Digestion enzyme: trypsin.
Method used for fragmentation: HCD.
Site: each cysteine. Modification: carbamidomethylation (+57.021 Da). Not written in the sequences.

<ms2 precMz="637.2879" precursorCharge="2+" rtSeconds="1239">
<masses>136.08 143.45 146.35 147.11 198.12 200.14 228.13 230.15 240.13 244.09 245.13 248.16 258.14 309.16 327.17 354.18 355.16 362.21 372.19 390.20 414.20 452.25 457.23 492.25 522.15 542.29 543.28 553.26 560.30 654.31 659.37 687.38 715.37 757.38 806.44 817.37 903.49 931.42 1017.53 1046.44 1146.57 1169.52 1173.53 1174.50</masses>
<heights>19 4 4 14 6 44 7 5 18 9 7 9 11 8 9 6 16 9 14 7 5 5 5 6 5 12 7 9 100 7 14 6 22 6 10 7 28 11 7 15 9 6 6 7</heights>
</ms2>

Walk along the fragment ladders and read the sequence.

The 2+ precursor ion, m/z 637.2879, has neutral mass 1272.561 Da.

Reading from the C-terminal end, the y series starts at water plus a proton (19.018):
y1 147.11: +128.09 = K
y3 390.20: +243.09 = perhaps D + Q, or E + N, or G + W (order unknown)
y4 553.26: +163.06 = Y
y5 654.31: +101.05 = T
y6 817.37: +163.06 = Y
y7 931.42: +114.05 = N
y8 1046.44: +115.02 = D
Going from the last y ion to the whole peptide (MH+): 227.13 = perhaps A + R, or L/I + N, or Q + V (order unknown)

Result: {227.13}DNYTY{243.09}K, incomplete where a mass is shown.

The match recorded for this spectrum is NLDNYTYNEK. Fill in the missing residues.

The gap of 227.13 is NL, calculated 227.127.
The gap of 243.09 is NE, calculated 243.086.
The whole peptide comes to 1272.562 Da, against 1272.561 measured.

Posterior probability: 99%
Explained peaks: imm. Y = 136.08, y1 = 147.11, a2 = 200.14, b2 = 228.13, y2-H2O = 258.14, y3-H2O = 372.19, y3 = 390.20, y4 = 553.26, y5 = 654.31, y6 = 817.37, y7 = 931.42, y8 = 1046.44
Probably mixed in: KENPFVPTNTK/2 at m/z 637.84, with y2 = 248.16, y3 = 362.21, y5 = 560.30, y6 = 659.37, y7 = 806.44, y8 = 903.49, y10 = 1146.57